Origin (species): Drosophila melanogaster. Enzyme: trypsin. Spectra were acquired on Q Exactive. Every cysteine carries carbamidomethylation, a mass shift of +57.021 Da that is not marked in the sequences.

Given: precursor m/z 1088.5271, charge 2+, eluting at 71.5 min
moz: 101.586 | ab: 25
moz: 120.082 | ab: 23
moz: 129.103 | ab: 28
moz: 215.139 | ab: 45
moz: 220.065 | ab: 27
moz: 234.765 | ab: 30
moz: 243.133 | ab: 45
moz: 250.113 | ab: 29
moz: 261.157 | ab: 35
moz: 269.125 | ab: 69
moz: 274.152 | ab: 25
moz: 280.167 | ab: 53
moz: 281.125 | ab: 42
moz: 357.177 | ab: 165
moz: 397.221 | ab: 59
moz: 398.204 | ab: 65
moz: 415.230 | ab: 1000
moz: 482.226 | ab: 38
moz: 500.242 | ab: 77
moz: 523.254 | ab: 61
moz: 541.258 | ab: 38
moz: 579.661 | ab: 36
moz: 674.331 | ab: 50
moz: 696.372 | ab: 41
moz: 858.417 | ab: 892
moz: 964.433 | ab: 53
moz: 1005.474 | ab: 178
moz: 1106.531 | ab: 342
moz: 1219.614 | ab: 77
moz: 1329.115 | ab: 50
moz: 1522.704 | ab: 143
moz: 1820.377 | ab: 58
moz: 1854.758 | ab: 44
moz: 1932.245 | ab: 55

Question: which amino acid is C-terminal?
K, lysine.

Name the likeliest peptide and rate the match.
LENPSISDTITFPSCVPGNK
Estimated confidence: fairly confident

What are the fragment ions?
120.082: imm F
129.103: y1-H2O
215.139: a2
243.133: b2
261.157: y2
269.125: internal-PGN
357.177: b3
397.221: y4-H2O
398.204: y4-NH3
415.230: y4
523.254: b5-H2O
541.258: b5
674.331: y6
858.417: y8
1005.474: y9
1106.531: y10
1219.614: y11
1522.704: y14

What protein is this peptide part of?
Uncharacterized protein, isoform B (Dmel\CG15824, Q9VPV1), residues 165 to 184.

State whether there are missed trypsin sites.
No site was missed.